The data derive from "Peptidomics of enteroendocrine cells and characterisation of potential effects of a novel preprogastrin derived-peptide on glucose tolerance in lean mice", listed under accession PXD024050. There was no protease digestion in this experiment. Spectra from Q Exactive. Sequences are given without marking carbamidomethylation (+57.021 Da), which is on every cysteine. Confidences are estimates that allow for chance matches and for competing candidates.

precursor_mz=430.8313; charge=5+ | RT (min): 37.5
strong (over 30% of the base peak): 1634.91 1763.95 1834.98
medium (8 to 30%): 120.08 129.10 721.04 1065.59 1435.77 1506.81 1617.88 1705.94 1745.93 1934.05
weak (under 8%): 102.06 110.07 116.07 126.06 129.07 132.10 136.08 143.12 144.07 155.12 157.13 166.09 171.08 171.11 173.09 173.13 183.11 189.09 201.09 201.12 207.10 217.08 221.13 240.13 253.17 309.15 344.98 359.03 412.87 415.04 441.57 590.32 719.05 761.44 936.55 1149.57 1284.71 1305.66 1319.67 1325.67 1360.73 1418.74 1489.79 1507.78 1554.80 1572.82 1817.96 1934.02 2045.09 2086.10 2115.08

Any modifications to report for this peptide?
No modification to report.

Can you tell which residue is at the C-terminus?
E, that is, glutamate.

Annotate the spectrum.
590.32 → y5
1065.59 → y8
441.57 → y10 3+
1435.77 → y11
1506.81 → y12
1634.91 → y13
1763.95 → y14
1834.98 → y15
1934.05 → y16
217.08 → b2
201.09 → y2-H2O
1305.66 → y10-NH3
1418.74 → y11-NH3
1489.79 → y12-NH3
1617.88 → y13-NH3
1745.93 → y14-H2O
1817.96 → y15-NH3
189.09 → a2
143.12 → internal-VA-CO
171.11 → internal-VA
173.13 → internal-TV-CO
183.11 → internal-TV-H2O
201.12 → internal-TV
102.06 → imm(E)
136.08 → imm(Y)

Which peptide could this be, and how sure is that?
DTVAEKALQEYRRKSRAE 0.99

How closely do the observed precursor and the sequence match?
Expected m/z 430.8321; deviation -1.8 ppm.

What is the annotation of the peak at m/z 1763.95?
The peak at m/z 1763.95 belongs to y14, i.e. the last 14 residues (EKALQEYRRKSRAE), charge 1+.

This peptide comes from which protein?
Clusterin (Clu, Q06890), residues 431 to 448.